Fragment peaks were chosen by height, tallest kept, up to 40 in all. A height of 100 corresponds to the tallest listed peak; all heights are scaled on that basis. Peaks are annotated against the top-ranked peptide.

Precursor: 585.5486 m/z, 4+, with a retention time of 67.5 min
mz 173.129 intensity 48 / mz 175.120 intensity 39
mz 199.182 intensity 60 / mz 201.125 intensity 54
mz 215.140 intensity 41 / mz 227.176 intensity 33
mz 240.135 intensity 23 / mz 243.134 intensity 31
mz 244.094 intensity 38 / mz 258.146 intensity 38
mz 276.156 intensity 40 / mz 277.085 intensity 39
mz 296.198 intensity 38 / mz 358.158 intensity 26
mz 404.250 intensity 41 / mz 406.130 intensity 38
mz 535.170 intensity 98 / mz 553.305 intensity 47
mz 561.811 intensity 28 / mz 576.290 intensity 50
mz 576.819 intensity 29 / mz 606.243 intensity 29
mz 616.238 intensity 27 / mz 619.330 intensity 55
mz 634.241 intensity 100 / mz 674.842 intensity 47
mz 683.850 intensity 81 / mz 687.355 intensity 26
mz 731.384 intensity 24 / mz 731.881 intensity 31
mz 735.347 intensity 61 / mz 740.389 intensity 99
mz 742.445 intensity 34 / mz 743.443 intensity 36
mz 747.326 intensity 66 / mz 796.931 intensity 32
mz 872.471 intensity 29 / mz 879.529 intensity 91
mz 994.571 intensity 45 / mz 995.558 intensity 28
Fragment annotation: int(LL-CO) (199.182), int(LE-CO) (215.140), int(LL) (227.176), int(LE) (243.134), int(DQ) (244.094), y(2)-H2O+ (258.146), y(2)+ (276.156), b(2)+ (277.085), int(EEV) (358.158), y(3)+ (404.250), b(3)+ (406.130), b(4)+ (535.170), y(9)-NH3++ (553.305), y(9)++ (561.811), a(5)+ (606.243), b(5)-H2O+ (616.238), y(10)++ (619.330), b(5)+ (634.241), y(11)-H2O++ (674.842), y(11)++ (683.850), y(18)+++ (731.384), y(12)-NH3++ (731.881), y(12)++ (740.389), b(6)+ (747.326), y(13)++ (796.931), y(7)+ (879.529), y(8)+ (994.571)
Candidate: M[+15.9949]EEEVLLLEDQN[+0.9840]SKFIKEK [high] / M[+15.9949]EEEVLLLEDQ[+0.9840]NSKFIKEK [very low]
Positional isomers that this scan does not fully resolve.
Modifications: oxidation on M1 and deamidation on N12 | Formula: C102H167N23O37S | Precursor error: +1.7 ppm | Share of listed intensity explained: 73% | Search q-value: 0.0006 | From protein: Myosin-10 (Myh10, Q61879) | Location: 983-1001

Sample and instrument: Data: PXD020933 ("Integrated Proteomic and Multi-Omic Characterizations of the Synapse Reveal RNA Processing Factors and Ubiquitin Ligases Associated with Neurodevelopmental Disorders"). Species listed for the study: Homo sapiens and Mus musculus. Sample details: material: cortex; genotype: wild type; treatment: immunoprecipitation with anti-CUL3; time: adult; extract: immunoprecipitate. Proteolysis was carried out with trypsin. The fragmentation method was HCD, and the measurements were made on Q Exactive.